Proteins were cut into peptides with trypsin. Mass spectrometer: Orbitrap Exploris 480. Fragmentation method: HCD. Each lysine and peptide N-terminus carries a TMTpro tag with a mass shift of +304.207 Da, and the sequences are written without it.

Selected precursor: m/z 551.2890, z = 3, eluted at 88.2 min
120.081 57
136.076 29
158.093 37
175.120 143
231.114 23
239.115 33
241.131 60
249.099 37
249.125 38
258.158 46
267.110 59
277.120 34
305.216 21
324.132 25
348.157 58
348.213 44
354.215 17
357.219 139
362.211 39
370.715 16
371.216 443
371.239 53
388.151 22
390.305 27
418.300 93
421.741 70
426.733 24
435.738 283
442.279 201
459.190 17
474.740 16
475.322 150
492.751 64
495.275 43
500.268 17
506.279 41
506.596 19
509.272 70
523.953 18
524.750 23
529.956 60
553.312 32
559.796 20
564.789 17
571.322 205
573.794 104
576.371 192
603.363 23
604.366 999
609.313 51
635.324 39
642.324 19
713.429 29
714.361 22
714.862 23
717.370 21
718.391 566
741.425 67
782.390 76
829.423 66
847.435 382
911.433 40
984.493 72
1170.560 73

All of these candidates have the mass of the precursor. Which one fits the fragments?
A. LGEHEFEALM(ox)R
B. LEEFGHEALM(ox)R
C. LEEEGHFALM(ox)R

Which one? A, LGEHEFEALM(ox)R.

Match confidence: very strong
Annotated peaks:
immonium F	120.081
y1-NH3	158.093
y1	175.120
EH-CO internal	239.115
EH-H2O internal	249.099
EF-CO internal	249.125
y2-CH4SO	258.158
EH internal	267.110
EF internal	277.120
intact tag	305.216
GEH internal	324.132
FEA internal	348.157
b4-H2O++	362.211
b4++	371.216
y3-CH4SO	371.239
a1	390.305
b1	418.300
b5-H2O++	426.733
b5++	435.738
y4-CH4SO	442.279
b2	475.322
y8-CH4SO++	492.751
b6-H2O++	500.268
y4	506.279
b6++	509.272
y8++	524.750
precursor-CH4SO+++	529.956
b7-H2O++	564.789
y5-CH4SO	571.322
b7++	573.794
a3	576.371
b3	604.366
b8++	609.313
y5	635.324
a4	713.429
y6-CH4SO	718.391
b4	741.425
y6	782.390
y7-CH4SO	847.435
y7	911.433
y8-CH4SO	984.493
y10-CH4SO	1170.560